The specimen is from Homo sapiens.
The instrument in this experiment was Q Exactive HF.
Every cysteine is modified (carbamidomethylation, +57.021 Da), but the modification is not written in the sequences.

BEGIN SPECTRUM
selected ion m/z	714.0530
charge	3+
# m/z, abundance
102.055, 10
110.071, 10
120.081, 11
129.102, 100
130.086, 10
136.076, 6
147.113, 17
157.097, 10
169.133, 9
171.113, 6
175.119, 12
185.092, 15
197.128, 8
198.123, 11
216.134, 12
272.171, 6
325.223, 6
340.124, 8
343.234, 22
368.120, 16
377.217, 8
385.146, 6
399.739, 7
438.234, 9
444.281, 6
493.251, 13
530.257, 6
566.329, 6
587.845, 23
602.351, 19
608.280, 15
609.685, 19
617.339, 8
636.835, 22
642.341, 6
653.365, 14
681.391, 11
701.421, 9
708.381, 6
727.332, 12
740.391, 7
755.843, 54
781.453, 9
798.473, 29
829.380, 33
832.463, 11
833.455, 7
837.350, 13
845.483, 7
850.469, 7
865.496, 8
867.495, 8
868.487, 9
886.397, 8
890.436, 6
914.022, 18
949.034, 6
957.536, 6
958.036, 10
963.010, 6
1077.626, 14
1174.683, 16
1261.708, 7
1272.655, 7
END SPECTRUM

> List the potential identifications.
KSPSGPVKSPPLS[Phospho]PVGTTPVK
Assignment confidence: firm, 99%

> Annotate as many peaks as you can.
mz,ion
129.102,y1-H2O
130.086,y1-NH3
147.113,y1
157.097,b3++
169.133,int(PV-CO)
185.092,int(SP)
197.128,int(PV)
198.123,b2-H2O
216.134,b2
325.223,y3-H2O
343.234,y3
399.739,y8++
438.234,int(PSGPV)
444.281,y4
566.329,int(PSGPVK)
587.845,y12-H3PO4++
602.351,y6
636.835,y12++
642.341,y19+++
653.365,b7
681.391,parent-H3PO4+++
701.421,y7
708.381,parent-NH3+++
781.453,b8
798.473,y8
833.455,y16-H2O++
850.469,b9-H2O
865.496,y18-H3PO4++
867.495,y9-H3PO4
868.487,b9
914.022,y19-H3PO4++
957.536,y20-H3PO4++
958.036,y20-H3PO4++ isotope
963.010,y19++
1077.626,y11-H3PO4
1174.683,y12-H3PO4
1261.708,y13-H3PO4
1272.655,y12